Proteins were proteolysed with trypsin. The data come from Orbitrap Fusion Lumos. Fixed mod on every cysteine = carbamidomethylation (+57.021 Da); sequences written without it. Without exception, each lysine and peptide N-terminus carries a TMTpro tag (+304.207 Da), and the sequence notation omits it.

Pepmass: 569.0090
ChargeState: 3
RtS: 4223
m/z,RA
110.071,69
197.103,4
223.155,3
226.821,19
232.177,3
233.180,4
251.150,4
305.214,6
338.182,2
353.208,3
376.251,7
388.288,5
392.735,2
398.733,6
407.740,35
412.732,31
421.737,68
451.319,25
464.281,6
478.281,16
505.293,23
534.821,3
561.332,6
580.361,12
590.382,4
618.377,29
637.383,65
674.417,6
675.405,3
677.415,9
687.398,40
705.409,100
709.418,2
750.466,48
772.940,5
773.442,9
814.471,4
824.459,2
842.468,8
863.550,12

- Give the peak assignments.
  451.319: y1 | 580.361: y2 | 637.383: y3 | 750.466: y4 | 863.550: y5 | 376.251: b1 | 505.293: b2 | 618.377: b3 | 705.409: b4 | 842.468: b5 | 421.737: b5++ | 478.281: b6++ | 534.821: b7++ | 687.398: b4-H2O | 824.459: b5-H2O | 412.732: b5-H2O++ | 590.382: a3 | 677.415: a4 | 814.471: a5 | 223.155: int HL-CO | 251.150: int HL | 338.182: int LSH | 110.071: imm H | 305.214: tag ion

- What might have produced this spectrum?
  1. AELSHLLGEK	99%

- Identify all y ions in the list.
  y1, y2, y3, y4 and y5.